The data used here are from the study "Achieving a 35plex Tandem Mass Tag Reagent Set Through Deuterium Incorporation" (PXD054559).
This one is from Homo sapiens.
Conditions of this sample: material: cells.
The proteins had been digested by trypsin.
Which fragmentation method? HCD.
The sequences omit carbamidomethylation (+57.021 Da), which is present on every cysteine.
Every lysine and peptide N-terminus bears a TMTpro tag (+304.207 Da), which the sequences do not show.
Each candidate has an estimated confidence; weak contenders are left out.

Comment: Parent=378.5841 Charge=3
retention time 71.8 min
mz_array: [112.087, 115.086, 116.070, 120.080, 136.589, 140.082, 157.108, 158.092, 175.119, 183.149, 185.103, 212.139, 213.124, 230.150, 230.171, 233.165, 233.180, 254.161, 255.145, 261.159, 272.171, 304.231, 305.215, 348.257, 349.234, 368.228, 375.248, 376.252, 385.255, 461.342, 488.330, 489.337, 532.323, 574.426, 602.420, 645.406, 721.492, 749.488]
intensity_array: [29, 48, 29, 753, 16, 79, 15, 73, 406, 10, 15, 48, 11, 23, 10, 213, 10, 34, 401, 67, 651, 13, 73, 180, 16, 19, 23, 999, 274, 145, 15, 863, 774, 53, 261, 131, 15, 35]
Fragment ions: 376.25 b1 | 489.34 b2 | 532.32 y4 | 120.08 imm(F) | 272.17 y2 | 175.12 y1 | 255.15 y2-NH3 | 385.26 y3 | 602.42 b3 | 233.17 int. LF-CO | 348.26 a1 | 461.34 a2 | 645.41 y5 | 305.22 intact tag | 158.09 y1-NH3 | 261.16 int. LF | 574.43 a3 | 749.49 b4 | 254.16 y2-H2O | 112.09 imm(R-NH3) | 368.23 y3-NH3 | 136.59 y2 2+ | 721.49 a4 | 157.11 y1-H2O
Best candidate: ALLFIPR [0.95]
Mods: only the fixed ones
Calculated mass: 1132.7293 Da
Explained intensity: 95%
Bonds covered: 6 of 6
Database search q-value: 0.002
Precursor neutral mass: 1132.730 Da